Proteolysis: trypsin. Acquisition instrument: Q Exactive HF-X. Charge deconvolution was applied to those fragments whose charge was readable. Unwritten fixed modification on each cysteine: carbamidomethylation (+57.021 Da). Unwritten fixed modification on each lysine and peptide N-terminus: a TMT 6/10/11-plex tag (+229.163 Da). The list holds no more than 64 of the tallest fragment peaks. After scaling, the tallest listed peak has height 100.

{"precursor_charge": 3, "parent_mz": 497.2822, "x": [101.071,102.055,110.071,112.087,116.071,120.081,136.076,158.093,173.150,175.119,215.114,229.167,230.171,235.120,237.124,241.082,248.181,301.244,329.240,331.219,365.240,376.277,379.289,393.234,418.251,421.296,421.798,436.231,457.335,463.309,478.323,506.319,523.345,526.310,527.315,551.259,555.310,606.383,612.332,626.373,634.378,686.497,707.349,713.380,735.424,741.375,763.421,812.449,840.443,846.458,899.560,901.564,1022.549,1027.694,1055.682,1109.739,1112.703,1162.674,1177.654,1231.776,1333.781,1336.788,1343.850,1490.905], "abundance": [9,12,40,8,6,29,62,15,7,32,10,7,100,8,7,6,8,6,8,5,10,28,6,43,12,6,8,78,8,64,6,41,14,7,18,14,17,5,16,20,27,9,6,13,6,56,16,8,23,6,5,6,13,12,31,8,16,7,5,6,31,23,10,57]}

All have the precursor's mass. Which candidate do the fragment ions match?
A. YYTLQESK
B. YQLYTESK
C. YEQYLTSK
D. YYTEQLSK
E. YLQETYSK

Candidate E, YLQETYSK. Match counts for b and y ions: 3 for A, 4 for B, 3 for C, 3 for D and 7 for E.

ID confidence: 0.99
What each peak is: imm. Q at 101.07; imm. E at 102.06; imm. Y at 136.08; intact tag at 230.17; a1 at 365.24; y1 at 376.28; b1 at 393.23; y2 at 463.31; a2 at 478.32; b2 at 506.32; a3 at 606.38; y3 at 626.37; b3 at 634.38; a4 at 735.42; b4 at 763.42; b5-H2O at 846.46